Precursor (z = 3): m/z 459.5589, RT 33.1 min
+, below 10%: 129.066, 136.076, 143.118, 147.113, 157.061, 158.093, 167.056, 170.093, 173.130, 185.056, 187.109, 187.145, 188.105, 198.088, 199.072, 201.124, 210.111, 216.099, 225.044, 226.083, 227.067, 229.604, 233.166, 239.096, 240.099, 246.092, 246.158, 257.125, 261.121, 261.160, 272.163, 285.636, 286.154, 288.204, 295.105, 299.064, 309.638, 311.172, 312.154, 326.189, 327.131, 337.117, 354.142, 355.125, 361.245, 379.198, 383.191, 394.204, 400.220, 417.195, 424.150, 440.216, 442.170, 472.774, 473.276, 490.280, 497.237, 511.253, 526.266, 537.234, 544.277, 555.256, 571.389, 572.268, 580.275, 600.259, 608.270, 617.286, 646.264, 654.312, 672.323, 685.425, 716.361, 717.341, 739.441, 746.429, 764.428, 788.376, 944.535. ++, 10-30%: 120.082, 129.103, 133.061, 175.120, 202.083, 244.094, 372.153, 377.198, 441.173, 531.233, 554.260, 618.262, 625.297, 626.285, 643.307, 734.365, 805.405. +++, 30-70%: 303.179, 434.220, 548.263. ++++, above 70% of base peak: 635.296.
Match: N[Deamidated]QQSLAVSNMGAR, probability 85%; alternatively NQ[Deamidated]QSLAVSNMGAR, probability 10%
Mods: deamidation on N1
Calculated mass: 1375.6514 Da
Precursor mass error: +2.5 ppm
Share of listed intensity explained: 64%
Order taken from the database: N1-Q2, S4-L5
Peak annotations (best match): GA internal 129.066 | y1-NH3 158.093 | SL-CO internal 173.130 | y1 175.120 | VS internal 187.109 | SL internal 201.124 | SN internal 202.083 | a2 216.099 | b2-H2O 226.083 | b2-NH3 227.067 | b2 244.094 | NM internal 246.092 | y2 246.158 | QQ internal 257.125 | SLA internal 272.163 | y3-NH3 286.154 | y3 303.179 | y6-NH3^2 309.638 | b3-H2O 354.142 | b3-NH3 355.125 | b3 372.153 | QSLA internal 400.220 | y4-NH3 417.195 | y4 434.220 | b4-H2O 441.173 | y5-NH3 531.233 | a5 544.277 | y5 548.263 | b5-H2O 554.260 | b5 572.268 | y6-H2O 617.286 | b6-H2O 625.297 | b6-NH3 626.285 | y6 635.296 | b6 643.307 | y7-H2O 716.361 | y7-NH3 717.341 | y7 734.365 | y8-NH3 788.376 | y8 805.405

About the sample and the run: Sample organism: Homo sapiens. The digestion used trypsin. The method of fragmentation was HCD.